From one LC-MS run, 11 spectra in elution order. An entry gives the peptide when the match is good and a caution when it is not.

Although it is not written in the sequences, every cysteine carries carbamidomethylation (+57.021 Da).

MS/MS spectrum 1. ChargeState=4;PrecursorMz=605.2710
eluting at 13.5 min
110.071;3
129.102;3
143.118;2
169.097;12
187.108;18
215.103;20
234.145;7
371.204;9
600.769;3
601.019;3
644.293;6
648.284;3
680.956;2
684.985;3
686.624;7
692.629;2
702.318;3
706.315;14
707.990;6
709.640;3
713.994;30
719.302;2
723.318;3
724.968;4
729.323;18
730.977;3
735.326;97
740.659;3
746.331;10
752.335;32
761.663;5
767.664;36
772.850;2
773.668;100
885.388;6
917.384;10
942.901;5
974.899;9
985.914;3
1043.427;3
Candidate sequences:
#1 VDSGEERNEQEREIM(ox)NDHSK	0.90
Modified residues: oxidation on M15; Calculated mass: 2417.0513 Da; Share of listed intensity explained: 56%; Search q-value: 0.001; Observed mass: 2417.055 Da
Assignments:
* 110.071 = imm. H
* 129.102 = y(1)-H2O
* 187.108 = a(2)
* 215.103 = b(2)
* 234.145 = y(2)
* 371.204 = y(3)
* 600.769 = p-H2O⁴⁺
* 601.019 = p-NH3⁴⁺
* 644.293 = y(15)³⁺
* 706.315 = y(17)³⁺
* 735.326 = y(18)³⁺
* 773.668 = y(19)³⁺

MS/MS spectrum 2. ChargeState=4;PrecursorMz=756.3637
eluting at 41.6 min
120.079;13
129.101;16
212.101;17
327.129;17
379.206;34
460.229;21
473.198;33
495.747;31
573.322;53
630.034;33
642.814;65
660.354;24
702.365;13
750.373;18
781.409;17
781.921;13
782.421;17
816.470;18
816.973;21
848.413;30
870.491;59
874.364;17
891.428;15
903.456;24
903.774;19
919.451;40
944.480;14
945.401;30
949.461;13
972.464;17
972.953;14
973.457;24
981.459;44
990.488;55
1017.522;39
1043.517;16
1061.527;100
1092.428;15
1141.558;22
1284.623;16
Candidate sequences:
#1 VNTKEEFAAAPNDTSSGTNAM(ox)LPSPESLK	0.90
Modified residues: oxidation on M21; Calculated mass: 3021.4237 Da; Share of listed intensity explained: 62%; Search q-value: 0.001; Observed mass: 3021.426 Da
Assignments:
* 120.079 = imm. F
* 129.101 = y(1)-H2O
* 212.101 = int(PN)
* 327.129 = int(PND)
* 379.206 = y(7)²⁺
* 460.229 = b(8)²⁺
* 495.747 = b(9)²⁺
* 573.322 = y(5)
* 660.354 = y(6)
* 848.413 = b(7)
* 870.491 = y(8)
* 919.451 = b(8)
* 949.461 = y(19)-CH4SO²⁺
* 972.953 = y(19)-NH3²⁺
* 973.457 = b(9)-NH3
* 981.459 = y(19)²⁺
* 990.488 = b(9)
* 1017.522 = y(9)
* 1043.517 = b(10)-H2O
* 1061.527 = b(10)
* 1141.558 = b(11)-NH3

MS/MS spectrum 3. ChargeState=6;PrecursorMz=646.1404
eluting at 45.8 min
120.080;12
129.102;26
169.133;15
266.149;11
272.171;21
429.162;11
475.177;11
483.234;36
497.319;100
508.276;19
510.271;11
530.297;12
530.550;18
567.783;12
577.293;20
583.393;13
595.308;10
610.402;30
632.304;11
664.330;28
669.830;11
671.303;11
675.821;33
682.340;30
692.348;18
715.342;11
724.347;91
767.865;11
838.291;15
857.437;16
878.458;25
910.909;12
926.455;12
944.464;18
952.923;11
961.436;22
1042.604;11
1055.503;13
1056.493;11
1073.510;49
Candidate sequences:
#1 VKLEGSENSEPPALESSPVTGDNSPSEDFM(ox)DIPKPR	0.90
Modified residues: oxidation on M30; Calculated mass: 3870.8106 Da; Share of listed intensity explained: 73%; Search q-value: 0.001; Observed mass: 3870.799 Da
Assignments:
* 120.080 = imm. F
* 266.149 = int(PPA)
* 272.171 = y(2)
* 429.162 = int(PSED)
* 483.234 = y(12)³⁺
* 497.319 = y(4)
* 508.276 = int(PPALE)
* 510.271 = y(8)²⁺
* 567.783 = y(9)²⁺
* 595.308 = int(PPALES)
* 610.402 = y(5)
* 632.304 = y(10)²⁺
* 669.830 = b(13)²⁺
* 675.821 = y(11)²⁺
* 692.348 = y(12)-CH4SO²⁺
* 715.342 = y(12)-H2O²⁺
* 724.347 = y(12)²⁺
* 767.865 = y(13)²⁺
* 857.437 = b(8)
* 910.909 = y(16)²⁺
* 926.455 = b(18)²⁺
* 944.464 = b(9)
* 952.923 = y(17)-NH3²⁺
* 961.436 = y(17)²⁺
* 1055.503 = b(10)-H2O
* 1056.493 = b(10)-NH3
* 1073.510 = b(10)

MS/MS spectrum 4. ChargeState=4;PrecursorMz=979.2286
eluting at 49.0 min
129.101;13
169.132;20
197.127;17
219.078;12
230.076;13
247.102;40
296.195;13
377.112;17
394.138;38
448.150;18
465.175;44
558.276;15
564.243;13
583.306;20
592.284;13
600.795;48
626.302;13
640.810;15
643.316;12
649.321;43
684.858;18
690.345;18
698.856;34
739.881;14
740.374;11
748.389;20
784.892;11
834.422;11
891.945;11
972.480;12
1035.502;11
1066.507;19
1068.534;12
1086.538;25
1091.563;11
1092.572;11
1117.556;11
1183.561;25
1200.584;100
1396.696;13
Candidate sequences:
#1 LDTEVKNTNANPVVATDPVAAKPDNLANFSNEVAM(ox)NN	0.90
Modified residues: oxidation on M35; Calculated mass: 3912.8800 Da; Share of listed intensity explained: 84%; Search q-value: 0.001; Observed mass: 3912.885 Da
Assignments:
* 169.132 = int(PV-CO)
* 197.127 = int(PV)
* 219.078 = int(AM(ox))
* 230.076 = y(2)-NH3
* 247.102 = y(2)
* 296.195 = int(PVV)
* 377.112 = y(3)-NH3
* 394.138 = y(3)
* 448.150 = y(4)-NH3
* 465.175 = y(4)
* 558.276 = b(5)
* 564.243 = y(5)
* 583.306 = int(PVVATD)
* 592.284 = b(11)-NH3²⁺
* 600.795 = b(11)²⁺
* 640.810 = b(12)-NH3²⁺
* 649.321 = b(12)²⁺
* 690.345 = b(13)-NH3²⁺
* 698.856 = b(13)²⁺
* 739.881 = b(14)-NH3²⁺
* 748.389 = b(14)²⁺
* 891.945 = b(17)²⁺
* 1066.507 = y(20)²⁺
* 1068.534 = b(10)-H2O
* 1086.538 = b(10)
* 1117.556 = b(32)³⁺
* 1183.561 = b(11)-NH3
* 1200.584 = b(11)
* 1396.696 = b(13)

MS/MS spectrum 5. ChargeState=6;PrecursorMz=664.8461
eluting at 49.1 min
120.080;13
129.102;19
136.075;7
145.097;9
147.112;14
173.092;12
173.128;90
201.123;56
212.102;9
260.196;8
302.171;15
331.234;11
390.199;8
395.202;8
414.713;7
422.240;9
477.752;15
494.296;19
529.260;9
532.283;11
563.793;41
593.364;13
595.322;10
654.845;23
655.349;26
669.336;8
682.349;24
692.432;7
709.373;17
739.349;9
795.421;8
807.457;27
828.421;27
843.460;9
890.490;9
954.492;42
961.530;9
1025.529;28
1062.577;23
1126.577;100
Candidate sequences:
#1 VPNPNFLGNCNIKDFKPPYIYSHVNKVPQNVAGDK	0.60
Observed mass: 3983.033 Da
Assignments:
* 120.080 = imm. F
* 129.102 = y(1)-H2O
* 136.075 = imm. Y
* 147.112 = y(1)
* 390.199 = y(4)
* 414.713 = y(8)²⁺
* 669.336 = b(6)
* 709.373 = y(19)³⁺
* 828.421 = y(8)

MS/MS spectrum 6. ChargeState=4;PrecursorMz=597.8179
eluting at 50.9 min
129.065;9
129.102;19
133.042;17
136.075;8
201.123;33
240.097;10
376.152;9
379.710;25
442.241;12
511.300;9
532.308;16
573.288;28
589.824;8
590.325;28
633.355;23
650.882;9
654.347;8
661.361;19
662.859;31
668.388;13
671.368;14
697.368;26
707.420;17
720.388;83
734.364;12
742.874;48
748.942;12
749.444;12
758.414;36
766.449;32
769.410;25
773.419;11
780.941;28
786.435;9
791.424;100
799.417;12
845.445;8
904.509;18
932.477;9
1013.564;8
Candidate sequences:
#1 KISEDPVKALNECIASTSNALK	0.90
Modified residues: only the fixed ones; Calculated mass: 2387.2366 Da; Share of listed intensity explained: 59%; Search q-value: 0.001; Observed mass: 2387.242 Da
Assignments:
* 129.102 = y(1)-H2O
* 133.042 = imm. C(cam)
* 201.123 = int(IS)
* 442.241 = b(12)³⁺
* 532.308 = y(5)
* 573.288 = b(5)
* 589.824 = b(11)-NH3²⁺
* 633.355 = y(6)
* 654.347 = b(12)-NH3²⁺
* 662.859 = b(12)²⁺
* 720.388 = y(7)
* 734.364 = b(13)-NH3²⁺
* 742.874 = b(13)²⁺
* 769.410 = b(7)
* 773.419 = y(8)-H2O
* 791.424 = y(8)
* 799.417 = b(14)²⁺
* 904.509 = y(9)

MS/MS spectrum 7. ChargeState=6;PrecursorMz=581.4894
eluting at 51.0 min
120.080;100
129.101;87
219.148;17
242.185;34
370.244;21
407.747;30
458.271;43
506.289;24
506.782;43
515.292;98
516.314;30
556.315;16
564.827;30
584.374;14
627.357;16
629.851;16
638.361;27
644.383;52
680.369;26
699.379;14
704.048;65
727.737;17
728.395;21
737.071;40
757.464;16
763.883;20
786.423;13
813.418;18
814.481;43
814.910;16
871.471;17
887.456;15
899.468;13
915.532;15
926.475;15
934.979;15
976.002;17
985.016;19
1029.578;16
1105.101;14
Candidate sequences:
#1 LKQLTPNEIKELEHLHDAVFVNTGLQNVRK	0.90
Modified residues: none; Calculated mass: 3482.8998 Da; Share of listed intensity explained: 76%; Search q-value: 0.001; Observed mass: 3482.893 Da
Assignments:
* 120.080 = imm. F
* 129.101 = y(1)-H2O
* 242.185 = b(2)
* 370.244 = b(3)
* 407.747 = y(7)²⁺
* 458.271 = y(8)²⁺
* 506.289 = y(9)-H2O²⁺
* 506.782 = y(9)-NH3²⁺
* 515.292 = y(9)²⁺
* 556.315 = y(10)-NH3²⁺
* 564.827 = y(10)²⁺
* 584.374 = b(5)
* 627.357 = y(5)-NH3
* 629.851 = y(11)-NH3²⁺
* 638.361 = y(11)²⁺
* 644.383 = y(5)
* 680.369 = b(17)³⁺
* 704.048 = b(18)³⁺
* 737.071 = b(19)³⁺
* 757.464 = y(6)
* 814.481 = y(7)
* 915.532 = y(8)
* 1029.578 = y(9)
* 1105.101 = b(19)²⁺

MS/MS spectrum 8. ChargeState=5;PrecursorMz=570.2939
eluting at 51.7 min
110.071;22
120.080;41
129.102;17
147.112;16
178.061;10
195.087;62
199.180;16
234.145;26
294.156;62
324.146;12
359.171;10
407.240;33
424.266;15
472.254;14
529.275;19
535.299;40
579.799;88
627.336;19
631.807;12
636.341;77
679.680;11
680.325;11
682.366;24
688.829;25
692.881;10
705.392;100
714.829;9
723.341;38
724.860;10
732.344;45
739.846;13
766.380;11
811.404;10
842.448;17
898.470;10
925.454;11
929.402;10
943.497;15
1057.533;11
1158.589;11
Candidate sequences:
#1 GHVLQFEWHQNSLLTNTHPNFLSK	0.99
Modified residues: none; Calculated mass: 2846.4252 Da; Share of listed intensity explained: 88%; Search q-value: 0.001; Observed mass: 2846.433 Da
Assignments:
* 110.071 = imm. H
* 120.080 = imm. F
* 129.102 = y(1)-H2O
* 147.112 = y(1)
* 195.087 = b(2)
* 234.145 = y(2)
* 294.156 = b(3)
* 324.146 = int(WH)
* 359.171 = int(PNF)
* 407.240 = b(4)
* 472.254 = y(8)²⁺
* 529.275 = y(9)²⁺
* 535.299 = b(5)
* 579.799 = y(10)²⁺
* 627.336 = y(11)-H2O²⁺
* 631.807 = b(10)²⁺
* 636.341 = y(11)²⁺
* 679.680 = y(17)³⁺
* 682.366 = b(6)
* 688.829 = b(11)²⁺
* 692.881 = y(12)²⁺
* 705.392 = y(6)
* 723.341 = b(12)-H2O²⁺
* 732.344 = b(12)²⁺
* 811.404 = b(7)
* 842.448 = y(7)
* 943.497 = y(8)
* 1057.533 = y(9)
* 1158.589 = y(10)

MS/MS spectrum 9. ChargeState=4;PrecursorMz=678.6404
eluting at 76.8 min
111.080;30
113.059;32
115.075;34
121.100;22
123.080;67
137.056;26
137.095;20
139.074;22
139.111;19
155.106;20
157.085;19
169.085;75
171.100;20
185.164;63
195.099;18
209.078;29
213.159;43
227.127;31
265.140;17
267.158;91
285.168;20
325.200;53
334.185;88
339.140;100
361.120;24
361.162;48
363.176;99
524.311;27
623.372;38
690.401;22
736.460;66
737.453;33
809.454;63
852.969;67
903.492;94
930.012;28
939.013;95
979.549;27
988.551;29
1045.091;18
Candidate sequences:
#1 LVVDPVLVATSGSSLAGKDIVSLITEK	0.90
Modified residues: none; Calculated mass: 2710.5368 Da; Share of listed intensity explained: 39%; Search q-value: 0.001; Observed mass: 2710.532 Da
Assignments:
* 185.164 = a(2)
* 213.159 = b(2)
* 524.311 = b(5)
* 623.372 = b(6)
* 690.401 = y(6)
* 736.460 = b(7)
* 809.454 = y(16)²⁺
* 852.969 = y(17)²⁺
* 903.492 = y(18)²⁺
* 930.012 = y(19)-H2O²⁺
* 939.013 = y(19)²⁺
* 979.549 = y(20)-H2O²⁺
* 988.551 = y(20)²⁺
* 1045.091 = y(21)²⁺

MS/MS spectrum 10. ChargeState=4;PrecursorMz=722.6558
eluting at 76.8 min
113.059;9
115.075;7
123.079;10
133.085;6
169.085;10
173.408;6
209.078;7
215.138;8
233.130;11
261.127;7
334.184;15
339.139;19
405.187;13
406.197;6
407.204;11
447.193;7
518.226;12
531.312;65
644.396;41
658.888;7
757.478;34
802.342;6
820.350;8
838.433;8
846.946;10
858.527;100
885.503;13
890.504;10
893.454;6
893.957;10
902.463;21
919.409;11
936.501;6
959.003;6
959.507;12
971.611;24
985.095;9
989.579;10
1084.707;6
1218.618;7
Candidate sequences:
#1 M(ox)LDAASSQVSIVKLDTQLITLLPSSLK	0.99
Modified residues: oxidation on M1; Calculated mass: 2886.5988 Da; Share of listed intensity explained: 70%; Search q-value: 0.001; Observed mass: 2886.594 Da
Assignments:
* 215.138 = int(IT)
* 233.130 = a(2)
* 261.127 = b(2)
* 447.193 = b(4)
* 518.226 = b(5)
* 531.312 = y(5)
* 644.396 = y(6)
* 757.478 = y(7)
* 802.342 = b(8)-H2O
* 820.350 = b(8)
* 838.433 = b(16)²⁺
* 858.527 = y(8)
* 893.454 = b(17)-H2O²⁺
* 893.957 = b(17)-NH3²⁺
* 902.463 = b(17)²⁺
* 919.409 = b(9)
* 959.003 = b(18)²⁺
* 959.507 = b(18)²⁺ isotope
* 971.611 = y(9)
* 985.095 = y(18)²⁺
* 1084.707 = y(10)
* 1218.618 = b(12)

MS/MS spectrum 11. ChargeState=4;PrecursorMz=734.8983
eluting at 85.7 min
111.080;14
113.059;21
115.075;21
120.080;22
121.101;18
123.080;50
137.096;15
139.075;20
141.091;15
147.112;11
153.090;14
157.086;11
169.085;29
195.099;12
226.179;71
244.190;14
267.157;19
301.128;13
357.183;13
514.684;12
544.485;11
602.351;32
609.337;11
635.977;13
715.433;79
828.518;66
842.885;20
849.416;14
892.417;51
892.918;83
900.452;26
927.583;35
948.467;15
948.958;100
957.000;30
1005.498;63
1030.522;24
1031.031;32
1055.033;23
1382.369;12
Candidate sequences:
#1 HYLFNTFTFTAHM(ox)GVLLVLLQDVIK	0.90
Modified residues: oxidation on M13; Calculated mass: 2935.5670 Da; Share of listed intensity explained: 52%; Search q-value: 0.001; Observed mass: 2935.564 Da
Assignments:
* 120.080 = imm. F
* 147.112 = y(1)
* 301.128 = b(2)
* 602.351 = y(5)
* 715.433 = y(6)
* 828.518 = y(7)
* 842.885 = b(14)²⁺
* 892.417 = b(15)²⁺
* 892.918 = b(15)²⁺ isotope
* 927.583 = y(8)
* 948.958 = b(16)²⁺
* 1005.498 = b(17)²⁺
* 1055.033 = b(18)²⁺

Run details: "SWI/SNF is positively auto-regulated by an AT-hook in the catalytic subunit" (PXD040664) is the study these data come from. The sample under study is from Saccharomyces cerevisiae. Recorded for this sample: material: purified SWI/SNF complex bound to nucleosomes; treatment: BS3 crosslinking; dose: 115 uM BS3; time: 2 h crosslinking. Protease used: trypsin. Measured on LTQ Orbitrap Elite (HCD).